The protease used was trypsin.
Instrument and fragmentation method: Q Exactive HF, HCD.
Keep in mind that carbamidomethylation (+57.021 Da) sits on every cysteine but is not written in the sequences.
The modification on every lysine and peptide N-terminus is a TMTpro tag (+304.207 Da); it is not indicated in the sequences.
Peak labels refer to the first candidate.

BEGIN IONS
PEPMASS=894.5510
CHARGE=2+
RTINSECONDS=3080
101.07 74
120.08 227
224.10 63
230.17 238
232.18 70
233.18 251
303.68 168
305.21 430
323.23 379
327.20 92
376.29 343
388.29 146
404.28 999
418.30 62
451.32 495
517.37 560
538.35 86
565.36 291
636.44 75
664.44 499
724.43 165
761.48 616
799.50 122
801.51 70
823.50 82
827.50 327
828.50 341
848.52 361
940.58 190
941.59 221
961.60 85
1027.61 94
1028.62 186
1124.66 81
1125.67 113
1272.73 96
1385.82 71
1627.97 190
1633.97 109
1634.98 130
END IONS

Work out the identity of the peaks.
y(1)	451.32
y(2)	565.36
y(4)	761.48
y(5)	848.52
y(6)	961.60
b(1)	404.28
b(2)	517.37
b(3)	664.44
b(4)	827.50
b(5)	940.58
b(6)	1027.61
b(7)	1124.66
a(1)	376.29
a(3)	636.44
a(4)	799.50
immonium F	120.08
cleaved tag	305.21
b(4) isotope	828.50
b(5) isotope	941.59
b(7) isotope	1125.67

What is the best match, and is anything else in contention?
VLFYISPVNK, probability 0.99

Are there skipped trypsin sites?
None were missed.

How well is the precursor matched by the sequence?
Expected m/z 894.5494; deviation +1.8 ppm.

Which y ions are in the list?
y1, y2, y4, y5 and y6.